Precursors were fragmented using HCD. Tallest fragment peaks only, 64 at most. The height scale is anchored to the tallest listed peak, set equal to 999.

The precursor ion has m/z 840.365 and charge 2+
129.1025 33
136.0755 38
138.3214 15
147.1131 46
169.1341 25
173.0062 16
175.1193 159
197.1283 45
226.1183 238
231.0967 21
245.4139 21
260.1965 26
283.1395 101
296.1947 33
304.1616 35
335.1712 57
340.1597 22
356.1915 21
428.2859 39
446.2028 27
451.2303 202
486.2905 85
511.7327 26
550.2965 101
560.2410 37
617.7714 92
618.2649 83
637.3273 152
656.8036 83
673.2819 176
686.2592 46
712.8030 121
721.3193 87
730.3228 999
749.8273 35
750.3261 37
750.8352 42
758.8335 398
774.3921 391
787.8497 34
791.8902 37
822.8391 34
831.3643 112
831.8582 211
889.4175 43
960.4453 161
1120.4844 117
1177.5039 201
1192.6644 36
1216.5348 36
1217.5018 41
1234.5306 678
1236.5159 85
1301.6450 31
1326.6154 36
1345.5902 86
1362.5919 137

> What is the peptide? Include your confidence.
#1 YGPQGGC(+57.02)ADHSVFER, probability 0.99

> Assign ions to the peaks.
136.0755 (imm(Y)); 175.1193 (y1+); 226.1183 (PQ internal); 283.1395 (GPQ internal); 304.1616 (y2+); 340.1597 (GPQG internal); 446.2028 (b4+); 451.2303 (y3+); 550.2965 (y4+); 560.2410 (b6+); 617.7714 (y11++); 637.3273 (y5+); 673.2819 (y12-NH3++); 721.3193 (y13-H2O++); 730.3228 (y13++); 749.8273 (y14-H2O++); 750.3261 (y14-NH3++); 758.8335 (y14++); 774.3921 (y6+); 831.3643 (parent-H2O++); 831.8582 (parent-NH3++); 889.4175 (y7+); 960.4453 (y8+); 1120.4844 (y9+); 1177.5039 (y10+); 1217.5018 (y11-NH3+); 1234.5306 (y11+); 1362.5919 (y12+)